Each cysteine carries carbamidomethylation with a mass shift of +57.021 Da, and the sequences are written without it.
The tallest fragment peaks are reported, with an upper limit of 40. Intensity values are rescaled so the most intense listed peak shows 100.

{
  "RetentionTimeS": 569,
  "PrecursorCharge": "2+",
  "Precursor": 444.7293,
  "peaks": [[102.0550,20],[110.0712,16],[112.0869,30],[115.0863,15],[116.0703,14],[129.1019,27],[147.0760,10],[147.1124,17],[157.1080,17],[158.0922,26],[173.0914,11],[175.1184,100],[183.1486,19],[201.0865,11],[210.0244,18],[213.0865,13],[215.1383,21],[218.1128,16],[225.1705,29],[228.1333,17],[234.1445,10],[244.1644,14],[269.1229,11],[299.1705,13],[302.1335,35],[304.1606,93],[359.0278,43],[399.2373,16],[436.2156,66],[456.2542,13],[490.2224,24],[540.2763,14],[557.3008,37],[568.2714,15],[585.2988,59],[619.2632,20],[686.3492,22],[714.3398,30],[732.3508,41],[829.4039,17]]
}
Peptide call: RIEGEER
Estimated probability: 99%
PTMs: none | Chemical formula: C35H61N13O14 | Precursor mass error: -2.3 ppm | Cleavages seen: 6 of 6 | Stretches of unproven order: none
Fragment ions: y1 = 175.1184; y2 = 304.1606; y4 = 490.2224; y5 = 619.2632; y6 = 732.3508; b3 = 399.2373; b4 = 456.2542; b5 = 585.2988; b6 = 714.3398; y1-H2O = 157.1080; y1-NH3 = 158.0922; b5-NH3 = 568.2714; a5 = 557.3008; a6 = 686.3492; p-NH3²⁺ = 436.2156; imm. E = 102.0550; imm. R-NH3 = 112.0869

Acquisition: The peptides come from proteins digested with trypsin. Instrument for these spectra: Q Exactive.